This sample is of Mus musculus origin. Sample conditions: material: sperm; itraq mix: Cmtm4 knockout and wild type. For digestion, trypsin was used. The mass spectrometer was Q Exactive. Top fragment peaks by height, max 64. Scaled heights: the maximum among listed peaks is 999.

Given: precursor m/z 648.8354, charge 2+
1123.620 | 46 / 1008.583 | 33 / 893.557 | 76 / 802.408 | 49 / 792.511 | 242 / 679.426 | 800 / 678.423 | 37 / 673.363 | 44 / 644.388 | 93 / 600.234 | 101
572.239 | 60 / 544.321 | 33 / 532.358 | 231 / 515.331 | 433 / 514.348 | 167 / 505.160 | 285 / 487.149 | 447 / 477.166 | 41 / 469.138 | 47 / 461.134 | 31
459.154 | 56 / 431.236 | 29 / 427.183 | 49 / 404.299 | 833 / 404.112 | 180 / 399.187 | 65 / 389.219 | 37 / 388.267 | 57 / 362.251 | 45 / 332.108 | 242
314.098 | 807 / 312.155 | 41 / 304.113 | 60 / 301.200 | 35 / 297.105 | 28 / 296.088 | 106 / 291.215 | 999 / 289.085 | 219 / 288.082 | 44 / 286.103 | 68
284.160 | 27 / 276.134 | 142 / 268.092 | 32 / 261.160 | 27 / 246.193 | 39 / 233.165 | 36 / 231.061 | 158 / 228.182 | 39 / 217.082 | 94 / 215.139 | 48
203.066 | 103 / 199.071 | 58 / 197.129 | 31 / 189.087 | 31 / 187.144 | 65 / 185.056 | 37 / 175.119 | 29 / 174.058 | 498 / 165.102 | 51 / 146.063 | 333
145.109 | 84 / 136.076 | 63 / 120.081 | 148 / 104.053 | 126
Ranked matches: {"(+42.01)-MDDTLFQLK(+144.10)": "confident"}
Theoretical neutral mass: 1295.6553 Da | Bond coverage: 8 of 8 | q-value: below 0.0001 | Precursor neutral mass: 1295.656 Da | Residues whose order the peaks leave open: none
Peak labels: y1 (291.215) | y2 (404.299) | internal DDT-H2O (314.098) | y4 (679.426) | b1 (174.058) | b4-H2O (487.149) | y3-NH3 (515.331) | a1 (146.063) | b4 (505.160) | internal DDT (332.108) | y5 (792.511) | y3 (532.358) | b2 (289.085) | b3 (404.112) | y3-H2O (514.348) | internal DD (231.061) | immonium F (120.081) | internal FQ (276.134) | immonium M (104.053) | internal DD-CO (203.066) | b5-H2O (600.234) | internal DT (217.082) | cleaved tag (145.109) | y6 (893.557) | internal TL-CO (187.144) | internal DT-H2O (199.071) | internal TL (215.139) | y8 (1123.620) | a4 (477.166) | internal LFQ (389.219) | internal LF-CO (233.165) | y7 (1008.583) | internal DT-CO (189.087) | internal TL-H2O (197.129) | internal LF (261.160)